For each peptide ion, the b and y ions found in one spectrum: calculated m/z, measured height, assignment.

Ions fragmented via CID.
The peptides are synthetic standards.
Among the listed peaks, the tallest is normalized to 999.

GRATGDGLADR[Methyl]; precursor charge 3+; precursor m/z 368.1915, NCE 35
(143.087, 30) b(3)(2+); (188.103, 60) y(3)(2+); (189.135, 50) y(1); (244.645, 30) y(4)(2+); (273.156, 40) y(5)(2+);
(279.635, 30) b(6)(2+); (304.162, 170) y(2); (308.146, 30) b(7)(2+); (330.669, 20) y(6)(2+); (359.180, 130) y(7)(2+);
(375.199, 999) y(3); (386.215, 20) b(4); (400.206, 140) b(9)(2+); (409.704, 80) y(8)(2+); (443.236, 20) b(5);
(457.720, 30) b(10)(2+); (488.283, 20) y(4); (558.263, 120) b(6); (615.284, 50) b(7)

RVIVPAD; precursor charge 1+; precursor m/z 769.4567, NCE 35
(256.177, 50) b(2); (302.135, 190) y(3); (369.261, 160) b(3); (401.203, 90) y(4); (468.329, 749) b(4);
(565.382, 100) b(5); (613.356, 50) y(6); (636.419, 999) b(6)

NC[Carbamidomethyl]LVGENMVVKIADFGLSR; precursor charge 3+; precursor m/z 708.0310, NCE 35
(262.151, 10) y(2); (275.081, 110) b(2); (388.165, 200) b(3); (432.257, 30) y(4); (487.233, 110) b(4);
(503.788, 50) y(9)(2+); (553.322, 30) y(10)(2+); (579.325, 120) y(5); (602.856, 10) y(11)(2+); (622.810, 30) b(11)(2+);
(668.376, 10) y(12)(2+); (673.297, 20) b(6); (679.352, 50) b(12)(2+); (694.352, 100) y(6); (725.398, 40) y(13)(2+);
(765.389, 70) y(7); (772.384, 70) b(14)(2+); (789.919, 70) y(14)(2+); (818.430, 999) y(15)(2+); (845.918, 20) b(15)(2+);
(867.964, 769) y(16)(2+); (874.429, 10) b(16)(2+); (878.473, 20) y(8); (918.381, 10) b(8); (924.506, 679) y(17)(2+);
(930.971, 10) b(17)(2+); (1116.518, 30) b(10)

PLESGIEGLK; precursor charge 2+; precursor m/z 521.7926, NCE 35
(211.144, 210) b(2); (317.218, 70) y(3); (340.187, 130) b(3); (427.219, 50) b(4); (446.261, 40) y(4);
(484.240, 20) b(5); (559.345, 20) y(5); (597.324, 20) b(6); (616.366, 90) y(6); (703.398, 340) y(7);
(726.367, 40) b(7); (783.388, 20) b(8); (832.441, 999) y(8); (896.472, 40) b(9); (945.525, 170) y(9)

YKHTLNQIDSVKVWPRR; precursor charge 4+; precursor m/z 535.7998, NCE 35
(175.119, 30) y(1); (214.640, 30) y(3)(2+); (281.177, 320) y(6)(3+); (292.166, 160) b(2); (307.680, 20) y(4)(2+);
(322.182, 30) b(5)(2+); (343.210, 50) y(8)(3+); (357.214, 50) y(5)(2+); (371.861, 20) b(9)(3+); (379.203, 40) b(6)(2+);
(381.552, 60) y(9)(3+); (400.872, 20) b(10)(3+); (419.247, 80) y(10)(3+); (421.261, 100) y(6)(2+); (428.273, 80) y(3);
(429.224, 50) b(3); (443.233, 140) b(7)(2+); (461.933, 40) y(11)(3+); (470.796, 70) y(7)(2+); (499.775, 210) b(8)(2+);
(499.948, 190) y(12)(3+); (509.616, 130) b(13)(3+); (514.312, 360) y(8)(2+); (557.288, 50) b(9)(2+); (571.325, 80) y(14)(3+);
(571.825, 849) y(9)(2+); (600.804, 30) b(10)(2+); (603.993, 20) b(15)(3+); (614.352, 20) y(4); (617.011, 999) y(15)(3+);
(628.367, 559) y(10)(2+); (643.356, 80) b(5); (650.338, 70) b(11)(2+); (656.027, 50) b(16)(3+); (659.710, 80) y(16)(3+);
(692.396, 180) y(11)(2+); (713.421, 30) y(5); (714.386, 30) b(12)(2+); (749.418, 270) y(12)(2+); (757.399, 20) b(6);
(763.920, 30) b(13)(2+); (805.960, 100) y(13)(2+); (856.960, 70) b(14)(2+); (885.458, 50) b(7)

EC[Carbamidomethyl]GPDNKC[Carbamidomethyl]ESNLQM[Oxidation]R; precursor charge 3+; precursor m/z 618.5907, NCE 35
(225.610, 35) y(3)(2+); (282.152, 53) y(4)(2+); (290.081, 105) b(2); (322.154, 210) y(2); (339.174, 88) y(5)(2+);
(347.102, 18) b(3); (382.690, 105) y(6)(2+); (401.163, 140) b(7)(2+); (444.155, 35) b(4); (450.213, 929) y(3);
(527.226, 70) y(8)(2+); (545.700, 70) b(9)(2+); (559.182, 53) b(5); (563.297, 456) y(4); (589.216, 53) b(10)(2+);
(591.274, 368) y(9)(2+); (648.295, 193) y(10)(2+); (673.225, 35) b(6); (677.340, 333) y(5); (702.780, 35) b(12)(2+);
(705.809, 53) y(11)(2+); (754.335, 245) y(12)(2+); (764.372, 403) y(6); (766.809, 88) b(13)(2+); (782.846, 999) y(13)(2+);
(801.320, 35) b(7); (840.327, 18) b(14)(2+); (893.415, 123) y(7); (961.350, 18) b(8)

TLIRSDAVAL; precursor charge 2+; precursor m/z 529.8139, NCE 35
(203.139, 300) y(2); (215.139, 40) b(2); (302.207, 30) y(3); (328.223, 10) b(3); (373.245, 20) y(4);
(428.748, 240) b(8)(2+); (464.267, 999) b(9)(2+); (484.324, 50) b(4); (575.304, 10) y(6); (686.383, 20) b(6);
(731.405, 20) y(7); (757.420, 100) b(7); (844.489, 90) y(8); (856.489, 849) b(8); (927.526, 250) b(9)

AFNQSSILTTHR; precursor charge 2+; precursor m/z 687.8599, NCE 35
(219.113, 34) b(2); (312.178, 146) y(2); (333.156, 67) b(3); (413.226, 427) y(3); (414.240, 56) y(7)(2+);
(457.756, 45) y(8)(2+); (461.214, 135) b(4); (514.273, 999) y(4); (521.786, 79) y(9)(2+); (548.246, 168) b(5);
(578.807, 853) y(10)(2+); (600.804, 56) b(11)(2+); (627.357, 932) y(5); (635.278, 112) b(6); (652.341, 146) y(11)(2+);
(740.441, 359) y(6); (748.362, 79) b(7); (827.473, 775) y(7); (861.446, 123) b(8); (914.505, 920) y(8);
(962.494, 79) b(9); (1042.564, 281) y(9); (1063.542, 22) b(10); (1156.607, 180) y(10); (1200.601, 135) b(11)

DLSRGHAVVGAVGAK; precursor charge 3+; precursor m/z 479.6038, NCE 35
(147.113, 10) y(1); (218.150, 10) y(2); (229.118, 30) b(2); (275.171, 50) y(3); (301.187, 30) y(7)(2+);
(333.670, 440) b(6)(2+); (350.721, 10) y(8)(2+); (369.188, 859) b(7)(2+); (374.240, 40) y(4); (386.240, 20) y(9)(2+);
(418.722, 809) b(8)(2+); (445.277, 70) y(5); (454.769, 110) y(10)(2+); (468.257, 240) b(9)(2+); (472.251, 10) b(4);
(496.767, 80) b(10)(2+); (502.298, 619) y(6); (529.273, 20) b(5); (532.286, 130) b(11)(2+); (561.331, 10) y(12)(2+);
(581.820, 50) b(12)(2+); (601.367, 999) y(7); (604.847, 280) y(13)(2+); (610.331, 130) b(13)(2+); (645.849, 30) b(14)(2+);
(666.332, 210) b(6); (700.435, 320) y(8); (737.369, 130) b(7); (771.472, 130) y(9); (836.437, 50) b(8)

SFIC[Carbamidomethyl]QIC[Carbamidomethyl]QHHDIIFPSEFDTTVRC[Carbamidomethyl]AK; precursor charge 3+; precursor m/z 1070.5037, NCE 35
(348.192, 30) b(3); (378.181, 30) y(3); (418.226, 30) y(7)(2+); (475.740, 20) y(8)(2+); (508.222, 30) b(4);
(534.282, 70) y(4); (549.274, 40) y(9)(2+); (587.760, 20) b(9)(2+); (613.795, 50) y(10)(2+); (633.350, 80) y(5);
(636.281, 50) b(5); (656.290, 110) b(10)(2+); (657.311, 70) y(11)(2+); (705.838, 480) y(12)(2+); (713.803, 609) b(11)(2+);
(734.398, 80) y(6); (749.365, 120) b(6); (770.345, 709) b(12)(2+); (779.372, 500) y(13)(2+); (826.887, 500) b(13)(2+);
(835.445, 509) y(7); (892.456, 390) y(15)(2+); (900.421, 819) b(14)(2+); (909.396, 110) b(7); (948.948, 180) b(15)(2+);
(950.472, 390) y(8); (992.464, 400) b(16)(2+); (1018.499, 310) y(17)(2+); (1037.454, 480) b(8); (1056.985, 110) b(17)(2+);
(1087.028, 60) y(18)(2+); (1097.541, 210) y(9); (1130.519, 90) b(18)(2+); (1151.058, 80) y(19)(2+); (1174.513, 140) b(9);
(1188.033, 350) b(19)(2+); (1226.583, 90) y(10); (1231.073, 480) y(20)(2+); (1238.557, 90) b(20)(2+); (1287.615, 250) y(21)(2+);
(1289.080, 130) b(21)(2+); (1311.572, 80) b(10); (1313.615, 210) y(11); (1338.615, 70) b(22)(2+); (1351.644, 130) y(22)(2+);
(1410.668, 999) y(12); (1416.665, 60) b(23)(2+); (1426.599, 170) b(11); (1431.660, 320) y(23)(2+); (1488.202, 80) y(24)(2+);
(1496.681, 40) b(24)(2+); (1532.199, 80) b(25)(2+); (1539.683, 140) b(12); (1557.737, 360) y(13); (1561.736, 20) y(25)(2+);
(1652.767, 230) b(13); (1670.821, 130) y(14); (1783.905, 50) y(15); (1799.836, 180) b(14); (1896.888, 20) b(15);
(1898.932, 20) y(16)

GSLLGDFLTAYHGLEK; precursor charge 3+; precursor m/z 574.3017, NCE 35
(258.145, 50) b(3); (371.229, 90) b(4); (459.738, 20) y(8)(2+); (589.814, 20) y(10)(2+); (647.327, 40) y(11)(2+);
(675.838, 999) y(12)(2+); (723.375, 10) b(14)(2+); (732.380, 539) y(13)(2+); (788.922, 200) y(14)(2+)